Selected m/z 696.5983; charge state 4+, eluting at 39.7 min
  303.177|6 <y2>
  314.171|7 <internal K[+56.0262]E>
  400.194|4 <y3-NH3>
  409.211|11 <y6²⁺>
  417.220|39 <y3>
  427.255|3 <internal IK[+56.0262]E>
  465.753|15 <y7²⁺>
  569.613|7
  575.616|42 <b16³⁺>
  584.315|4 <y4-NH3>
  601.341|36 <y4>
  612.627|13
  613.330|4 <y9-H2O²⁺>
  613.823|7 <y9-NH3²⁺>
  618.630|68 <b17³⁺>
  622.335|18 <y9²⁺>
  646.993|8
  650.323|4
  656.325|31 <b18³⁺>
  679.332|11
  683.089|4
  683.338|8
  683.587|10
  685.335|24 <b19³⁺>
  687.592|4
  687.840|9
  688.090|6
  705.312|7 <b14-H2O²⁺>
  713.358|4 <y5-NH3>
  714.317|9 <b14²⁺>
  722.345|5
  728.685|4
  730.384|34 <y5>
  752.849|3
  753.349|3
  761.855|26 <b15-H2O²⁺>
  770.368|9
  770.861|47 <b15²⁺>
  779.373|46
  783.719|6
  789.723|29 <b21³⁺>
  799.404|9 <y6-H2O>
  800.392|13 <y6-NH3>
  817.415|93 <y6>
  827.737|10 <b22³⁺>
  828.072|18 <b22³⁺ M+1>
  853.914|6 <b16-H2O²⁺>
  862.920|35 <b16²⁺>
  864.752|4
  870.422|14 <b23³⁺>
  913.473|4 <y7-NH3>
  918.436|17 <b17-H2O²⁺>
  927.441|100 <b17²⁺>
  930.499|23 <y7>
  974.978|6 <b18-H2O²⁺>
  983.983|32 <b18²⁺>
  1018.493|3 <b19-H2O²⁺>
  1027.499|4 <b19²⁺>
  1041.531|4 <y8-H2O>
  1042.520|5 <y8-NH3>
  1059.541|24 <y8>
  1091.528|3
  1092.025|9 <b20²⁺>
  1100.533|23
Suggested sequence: EHAEHAAGHLSADTIK[+56.0262]EISEK[+56.0262]NQR
Reliability: 0.40
Other possibilities: none in contention
Neutral mass: 2782.364 Da

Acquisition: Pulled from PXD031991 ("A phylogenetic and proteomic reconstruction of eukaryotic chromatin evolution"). Sample details: organism: Acanthamoeba castellanii; extract: acid-extracted histones. Digestion enzyme: trypsin. The mass spectrometer used was Orbitrap Fusion Lumos, with CID as the fragmentation method.